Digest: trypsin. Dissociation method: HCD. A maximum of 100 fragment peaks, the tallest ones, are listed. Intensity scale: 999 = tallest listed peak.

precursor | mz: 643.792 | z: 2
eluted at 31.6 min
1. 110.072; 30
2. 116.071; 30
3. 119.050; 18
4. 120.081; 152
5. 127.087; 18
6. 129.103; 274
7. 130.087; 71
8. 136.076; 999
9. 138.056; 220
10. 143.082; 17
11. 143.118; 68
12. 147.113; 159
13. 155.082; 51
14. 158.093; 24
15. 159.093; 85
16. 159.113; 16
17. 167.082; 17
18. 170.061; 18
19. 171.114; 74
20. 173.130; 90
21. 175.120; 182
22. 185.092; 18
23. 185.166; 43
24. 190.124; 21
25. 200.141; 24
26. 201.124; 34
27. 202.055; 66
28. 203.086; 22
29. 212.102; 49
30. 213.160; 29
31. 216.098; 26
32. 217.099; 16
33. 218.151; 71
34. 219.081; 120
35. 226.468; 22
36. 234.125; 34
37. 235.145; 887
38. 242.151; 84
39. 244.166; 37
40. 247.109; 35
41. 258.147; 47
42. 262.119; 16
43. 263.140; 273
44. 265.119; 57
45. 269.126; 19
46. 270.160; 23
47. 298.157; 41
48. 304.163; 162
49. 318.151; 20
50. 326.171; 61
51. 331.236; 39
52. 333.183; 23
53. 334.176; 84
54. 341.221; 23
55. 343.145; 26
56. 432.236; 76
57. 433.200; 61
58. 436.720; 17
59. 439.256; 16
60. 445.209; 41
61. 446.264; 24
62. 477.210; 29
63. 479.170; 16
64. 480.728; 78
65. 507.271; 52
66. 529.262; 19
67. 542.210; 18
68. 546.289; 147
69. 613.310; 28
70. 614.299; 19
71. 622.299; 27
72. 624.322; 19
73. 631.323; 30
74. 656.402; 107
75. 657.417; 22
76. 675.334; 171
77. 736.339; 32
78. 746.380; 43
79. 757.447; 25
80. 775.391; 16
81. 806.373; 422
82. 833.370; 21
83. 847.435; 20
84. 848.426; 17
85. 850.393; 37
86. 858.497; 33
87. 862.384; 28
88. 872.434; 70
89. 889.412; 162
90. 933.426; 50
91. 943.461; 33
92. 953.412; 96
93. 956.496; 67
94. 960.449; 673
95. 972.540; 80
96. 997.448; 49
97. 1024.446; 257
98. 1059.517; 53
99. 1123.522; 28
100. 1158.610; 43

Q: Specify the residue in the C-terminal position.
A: R = arginine.

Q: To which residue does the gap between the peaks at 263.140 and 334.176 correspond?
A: The spacing of 71.036 matches alanine (A), whose residue mass is 71.037.

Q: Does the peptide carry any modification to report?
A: Modified: yes (oxidation on M4).

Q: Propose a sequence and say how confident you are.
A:
1) YVAM[+15.9949]MELEER: almost certain, 99%

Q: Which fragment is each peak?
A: 175.120 y1 +R, 304.163 y2 +E, 546.289 y4 +LE, 675.334 y5 +E, 806.373 y6 +M, 953.412 y7 +M[+15.9949], 477.210 y7^2, 1024.446 y8 +A, 1123.522 y9 +V, 263.140 b2 +YV, 334.176 b3 +A, 158.093 y1-17, 529.262 y4-17, 889.412 y7-64, 445.209 y7-64^2, 960.449 y8-64, 1059.517 y9-64, 235.145 a2, 143.118 int VA-28, 171.114 int VA, 219.081 int AM[+15.9949], 318.151 int VAM[+15.9949], 136.076 Y immonium

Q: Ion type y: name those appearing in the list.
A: y1, y2, y4, y5, y6, y7, y8 and y9.

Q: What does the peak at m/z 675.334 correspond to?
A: mz=675.334; ion=y5; description=the last 5 residues (ELEER), charge 1+

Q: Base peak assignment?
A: The ion Y immonium accounts for m/z 136.076: the immonium ion of tyrosine.

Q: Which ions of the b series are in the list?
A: b2 and b3.